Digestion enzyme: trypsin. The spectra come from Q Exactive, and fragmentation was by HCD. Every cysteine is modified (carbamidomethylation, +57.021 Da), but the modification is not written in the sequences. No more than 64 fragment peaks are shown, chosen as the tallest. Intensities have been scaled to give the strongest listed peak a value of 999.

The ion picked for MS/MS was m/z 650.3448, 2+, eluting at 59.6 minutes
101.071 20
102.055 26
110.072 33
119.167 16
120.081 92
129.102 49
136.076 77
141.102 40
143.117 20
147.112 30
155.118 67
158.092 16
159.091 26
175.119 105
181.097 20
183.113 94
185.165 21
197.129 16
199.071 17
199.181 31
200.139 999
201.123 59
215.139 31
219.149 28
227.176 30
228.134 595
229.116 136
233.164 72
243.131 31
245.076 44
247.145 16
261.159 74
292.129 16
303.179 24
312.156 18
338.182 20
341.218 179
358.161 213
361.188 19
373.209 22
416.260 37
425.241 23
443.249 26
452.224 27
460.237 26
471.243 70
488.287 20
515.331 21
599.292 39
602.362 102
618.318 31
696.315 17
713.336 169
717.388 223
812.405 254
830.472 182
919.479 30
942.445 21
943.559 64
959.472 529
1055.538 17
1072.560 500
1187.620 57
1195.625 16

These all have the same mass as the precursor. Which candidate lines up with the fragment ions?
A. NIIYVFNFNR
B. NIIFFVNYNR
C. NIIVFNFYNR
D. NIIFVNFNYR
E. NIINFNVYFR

D, NIIFVNFNYR. The b and y ions that match come to 5 for A, 8 for B, 8 for C, 11 for D and 5 for E.

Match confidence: high, 99%
Matched peaks:
120.081	imm. F
136.076	imm. Y
158.092	y1-NH3
175.119	y1
199.181	int II-CO
200.139	a2
219.149	int FV-CO
227.176	int II
228.134	b2
233.164	int IF-CO
247.145	int FV
261.159	int IF
338.182	y2
341.218	b3
361.188	int FVN
452.224	y3
488.287	b4
599.292	y4
696.315	y5-NH3
713.336	y5
812.405	y6
942.445	y7-NH3
959.472	y7
1055.538	y8-NH3
1072.560	y8